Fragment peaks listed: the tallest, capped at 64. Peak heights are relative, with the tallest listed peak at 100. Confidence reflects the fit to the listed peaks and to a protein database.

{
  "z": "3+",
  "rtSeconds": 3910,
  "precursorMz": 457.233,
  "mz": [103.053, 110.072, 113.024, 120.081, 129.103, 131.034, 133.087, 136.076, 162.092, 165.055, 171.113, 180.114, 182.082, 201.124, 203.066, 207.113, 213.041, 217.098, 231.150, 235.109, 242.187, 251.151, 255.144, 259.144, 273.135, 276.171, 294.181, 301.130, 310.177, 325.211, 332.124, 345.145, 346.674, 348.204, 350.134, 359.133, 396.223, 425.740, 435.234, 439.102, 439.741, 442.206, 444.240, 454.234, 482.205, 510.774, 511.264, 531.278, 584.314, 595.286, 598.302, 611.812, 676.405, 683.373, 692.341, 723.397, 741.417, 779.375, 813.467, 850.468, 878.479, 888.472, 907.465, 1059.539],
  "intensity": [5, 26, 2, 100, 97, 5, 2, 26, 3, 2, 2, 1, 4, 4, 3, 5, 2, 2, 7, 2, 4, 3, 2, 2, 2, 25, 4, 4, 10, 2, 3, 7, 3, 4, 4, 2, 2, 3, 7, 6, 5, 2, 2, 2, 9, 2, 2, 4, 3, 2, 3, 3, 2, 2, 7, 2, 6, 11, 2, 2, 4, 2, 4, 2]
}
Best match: FSDLKSPLHYY
Confidence in the match: secure, 99%
Mods: none; Elemental formula: C66H92N14O18; Theoretical neutral mass: 1368.6714 Da; Matched intensity: 52%; Bonds covered: 10 of 10; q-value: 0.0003; Taxon: Homo sapiens; Neutral mass: 1368.677 Da; Residues the ladder does not order: none
Peak annotations: 110.07 Imm-H; 120.08 Imm-F; 136.08 Imm-Y; 182.08 y1; 203.07 internal SD; 207.11 a2; 217.10 b2-H2O; 235.11 b2; 242.19 internal LK; 251.15 internal LH; 273.14 internal HY-CO; 301.13 internal HY; 332.12 b3-H2O; 345.15 y2; 346.67 y5^2; 348.20 internal PLH; 350.13 b3; 435.23 internal SPLH; 454.23 y7^2; 482.21 y3; 510.77 y8^2; 511.26 internal PLHY; 595.29 y4; 611.81 y10^2; 692.34 y5; 779.38 y6; 888.47 b8; 907.47 y7

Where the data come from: Organism: Homo sapiens. Experimental condition: extract: MHC class I immunoprecipitated peptides. Peptides analyzed as is, no protease digest. The experiment used orbitrap as its mass spectrometer.